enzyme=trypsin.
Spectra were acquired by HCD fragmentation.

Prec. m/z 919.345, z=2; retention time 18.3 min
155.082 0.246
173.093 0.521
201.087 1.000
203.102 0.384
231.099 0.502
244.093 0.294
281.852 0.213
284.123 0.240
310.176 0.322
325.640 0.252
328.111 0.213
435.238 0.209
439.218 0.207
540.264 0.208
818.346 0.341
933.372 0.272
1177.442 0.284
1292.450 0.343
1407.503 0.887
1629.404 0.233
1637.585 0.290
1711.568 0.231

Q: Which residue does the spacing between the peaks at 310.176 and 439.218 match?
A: They sit 129.042 apart, and that matches glutamate (E) (residue mass 129.043).

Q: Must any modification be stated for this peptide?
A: Nope.

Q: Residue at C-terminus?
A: The residue is lysine (K).

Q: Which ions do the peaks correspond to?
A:
310.176  y2 +YK
439.218  y3 +E
540.264  y4 +T
818.346  y6 +DY
933.372  y7 +D
1177.442  y9 +DE
1407.503  y11 +DD
1637.585  y13 +TE
201.087  b2 +AE
284.123  b3-H2O
173.093  a2
203.102  internal ET-CO
231.099  internal ET

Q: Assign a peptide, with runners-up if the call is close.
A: AETEDDDEDDYTEYK [near certain, 99%]

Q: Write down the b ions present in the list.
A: b2.

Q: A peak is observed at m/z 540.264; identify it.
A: At m/z 540.264: y4, corresponding to the last 4 residues (TEYK), charge 1+.

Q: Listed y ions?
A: y2, y3, y4, y6, y7, y9, y11 and y13.

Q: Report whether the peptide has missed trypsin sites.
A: None present.